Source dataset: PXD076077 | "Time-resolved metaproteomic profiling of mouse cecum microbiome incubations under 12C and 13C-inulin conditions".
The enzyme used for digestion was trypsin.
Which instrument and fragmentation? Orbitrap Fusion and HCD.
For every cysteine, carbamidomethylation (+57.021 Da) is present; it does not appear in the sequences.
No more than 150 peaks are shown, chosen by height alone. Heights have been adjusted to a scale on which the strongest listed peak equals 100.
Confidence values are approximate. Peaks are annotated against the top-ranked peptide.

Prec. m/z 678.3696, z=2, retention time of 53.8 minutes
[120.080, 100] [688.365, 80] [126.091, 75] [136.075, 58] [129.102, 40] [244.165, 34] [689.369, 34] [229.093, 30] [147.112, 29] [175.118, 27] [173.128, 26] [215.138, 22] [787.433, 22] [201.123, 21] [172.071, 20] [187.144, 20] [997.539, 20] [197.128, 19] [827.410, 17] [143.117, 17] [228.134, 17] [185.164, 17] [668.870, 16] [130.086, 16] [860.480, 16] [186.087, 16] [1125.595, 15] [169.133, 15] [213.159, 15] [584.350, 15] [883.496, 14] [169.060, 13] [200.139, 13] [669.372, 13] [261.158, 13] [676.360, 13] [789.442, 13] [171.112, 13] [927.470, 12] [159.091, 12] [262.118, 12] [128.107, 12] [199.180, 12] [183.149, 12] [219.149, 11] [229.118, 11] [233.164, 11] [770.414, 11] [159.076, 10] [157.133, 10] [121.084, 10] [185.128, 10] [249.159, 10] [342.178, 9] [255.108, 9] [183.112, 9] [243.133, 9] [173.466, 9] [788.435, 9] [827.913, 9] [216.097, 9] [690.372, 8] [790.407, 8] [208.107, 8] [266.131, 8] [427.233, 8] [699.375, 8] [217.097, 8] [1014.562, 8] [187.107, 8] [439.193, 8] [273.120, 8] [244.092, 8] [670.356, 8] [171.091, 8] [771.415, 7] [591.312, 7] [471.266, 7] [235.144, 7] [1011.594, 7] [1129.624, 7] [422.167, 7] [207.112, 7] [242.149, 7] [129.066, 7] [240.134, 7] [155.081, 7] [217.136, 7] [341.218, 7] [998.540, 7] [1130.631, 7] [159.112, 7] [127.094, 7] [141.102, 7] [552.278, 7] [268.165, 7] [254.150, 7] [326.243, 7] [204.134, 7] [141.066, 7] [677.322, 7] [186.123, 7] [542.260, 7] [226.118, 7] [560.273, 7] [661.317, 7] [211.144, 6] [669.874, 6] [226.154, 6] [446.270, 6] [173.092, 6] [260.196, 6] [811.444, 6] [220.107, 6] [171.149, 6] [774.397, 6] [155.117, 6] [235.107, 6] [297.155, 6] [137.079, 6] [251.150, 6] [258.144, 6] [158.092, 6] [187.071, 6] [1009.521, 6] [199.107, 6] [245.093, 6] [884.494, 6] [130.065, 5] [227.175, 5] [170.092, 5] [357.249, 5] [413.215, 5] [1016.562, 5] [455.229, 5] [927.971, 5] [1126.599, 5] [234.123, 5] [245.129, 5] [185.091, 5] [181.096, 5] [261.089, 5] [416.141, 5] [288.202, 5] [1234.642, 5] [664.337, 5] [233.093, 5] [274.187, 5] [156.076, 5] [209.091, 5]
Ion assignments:
| m/z | ion |
|---|---|
| 120.080 | imm(F) |
| 121.084 | imm(F) iso1 |
| 129.102 | y1-18 |
| 130.086 | y1-17 |
| 147.112 | y1 |
| 172.071 | b2 |
| 228.134 | internal-GGL |
| 229.093 | b3 |
| 258.144 | y2-18 |
| 341.218 | internal-LNI |
| 342.178 | b4 |
| 413.215 | internal-PPFA |
| 439.193 | b5-17 |
| 542.260 | internal-PPFAE |
| 552.278 | b6-17 |
| 591.312 | y5 |
| 670.356 | y6-18 |
| 688.365 | y6 |
| 689.369 | y6 iso1 |
| 690.372 | y6 iso2 |
| 770.414 | y7-17 |
| 771.415 | y7-17 iso1 |
| 787.433 | y7 |
| 788.435 | y7 iso1 |
| 883.496 | y8-17 |
| 884.494 | y8-17 iso1 |
| 997.539 | y9-17 |
| 998.540 | y9-17 iso1 |
| 1014.562 | y9 |
Interpretation: NGGLNIVPPFAEK, probability 0.99
Modifications: none; Molecular formula: C62H98N16O18; Calculated monoisotopic mass: 1354.7245 Da; Error: +0.1 ppm; Intensity explained: 31%; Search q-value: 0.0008; Measured neutral mass: 1354.725 Da; Residues the ladder does not order: N1-G2, N5-I6, P9-E12